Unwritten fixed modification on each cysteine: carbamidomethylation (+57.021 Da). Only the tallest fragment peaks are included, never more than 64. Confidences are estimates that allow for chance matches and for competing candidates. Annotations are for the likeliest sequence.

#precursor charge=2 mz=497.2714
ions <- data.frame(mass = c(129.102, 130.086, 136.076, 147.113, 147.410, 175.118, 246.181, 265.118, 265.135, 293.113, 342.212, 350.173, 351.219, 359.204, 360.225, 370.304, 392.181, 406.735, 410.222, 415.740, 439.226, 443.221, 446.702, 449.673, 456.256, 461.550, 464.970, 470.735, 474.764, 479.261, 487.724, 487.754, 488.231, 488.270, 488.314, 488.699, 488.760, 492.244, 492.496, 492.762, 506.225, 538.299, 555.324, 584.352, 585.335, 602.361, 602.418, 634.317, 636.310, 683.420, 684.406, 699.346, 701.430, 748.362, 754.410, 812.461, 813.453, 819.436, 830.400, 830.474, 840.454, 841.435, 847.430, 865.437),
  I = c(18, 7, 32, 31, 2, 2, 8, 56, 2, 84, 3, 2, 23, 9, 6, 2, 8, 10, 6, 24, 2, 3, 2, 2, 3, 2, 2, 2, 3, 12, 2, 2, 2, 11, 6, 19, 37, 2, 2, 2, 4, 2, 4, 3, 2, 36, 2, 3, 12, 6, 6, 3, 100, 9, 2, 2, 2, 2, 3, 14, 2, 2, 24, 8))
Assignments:
129.10  y1-18
130.09  y1-17
136.08  imm Y
147.11  y1
246.18  y2
265.12  a2
293.11  b2
342.21  y3-18
351.22  y6^2+
360.23  y3
392.18  b3
406.74  y7-18^2+
415.74  y7^2+
456.26  internal-VNKN
488.27  prec-18^2+
488.31  y4
488.76  prec-17^2+
506.23  b4
585.34  y5-17
602.36  y5
634.32  b5
684.41  y6-17
701.43  y6
748.36  b6
812.46  y7-18
813.45  y7-17
819.44  a7
830.40  b7-17
830.47  y7
847.43  b7
Candidates, best first:
- YEVNKNVK (near certain)
Chemical formula: C44H72N12O14
Theoretical neutral mass: 992.5291 Da
Precursor mass error: -0.9 ppm
Explained intensity: 81%
Cleavages seen: 7 of 7
Observed mass: 992.528 Da

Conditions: Conditions of this sample: run type: standard. Fragmentation | HCD. No biological sample was used; the peptides were synthesised.